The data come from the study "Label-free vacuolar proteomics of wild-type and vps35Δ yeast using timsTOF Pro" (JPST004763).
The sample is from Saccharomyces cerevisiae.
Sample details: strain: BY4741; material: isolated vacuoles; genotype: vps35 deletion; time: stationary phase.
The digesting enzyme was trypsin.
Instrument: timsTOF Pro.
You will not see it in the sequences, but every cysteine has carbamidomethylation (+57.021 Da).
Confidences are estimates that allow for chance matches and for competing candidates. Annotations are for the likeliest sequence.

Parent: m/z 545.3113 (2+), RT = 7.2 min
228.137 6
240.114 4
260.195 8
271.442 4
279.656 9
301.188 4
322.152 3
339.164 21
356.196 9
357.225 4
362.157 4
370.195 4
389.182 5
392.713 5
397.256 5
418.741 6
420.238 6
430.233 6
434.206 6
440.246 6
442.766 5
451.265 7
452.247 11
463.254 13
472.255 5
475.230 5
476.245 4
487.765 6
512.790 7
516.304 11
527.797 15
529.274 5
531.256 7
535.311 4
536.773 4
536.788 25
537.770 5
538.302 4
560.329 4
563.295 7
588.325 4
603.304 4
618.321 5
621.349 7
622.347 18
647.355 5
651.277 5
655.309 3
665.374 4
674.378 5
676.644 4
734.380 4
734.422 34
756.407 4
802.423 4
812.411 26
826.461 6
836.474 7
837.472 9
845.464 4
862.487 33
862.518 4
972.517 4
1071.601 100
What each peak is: {"260.195": "y2+ +LK", "397.256": "y3+ +H", "621.349": "y5+ +SH", "734.422": "y6+ +I", "862.487": "y7+ +Q", "228.137": "b2+ +QV", "356.196": "b3+ +Q", "472.255": "b8++", "516.304": "y4-H2O+", "845.464": "y7-NH3+", "339.164": "b3-NH3+", "451.265": "b4-H2O+", "452.247": "b4-NH3+", "538.302": "b5-H2O+", "812.411": "b7-H2O+", "463.254": "b8-H2O++", "536.788": "precursor-NH3++", "362.157": "int. SHH"}
Likeliest peptide: QVQISHHLK
Conf.: 99%
Not ruled out: n/a
PTMs: none | Calculated monoisotopic mass: 1088.6091 Da | Explained intensity: 40% | Backbone bonds with an ion: 6 of 8 | Taxon: Saccharomyces cerevisiae | Neutral mass: 1088.608 Da | Order taken from the database: Q1-V2, S5-H6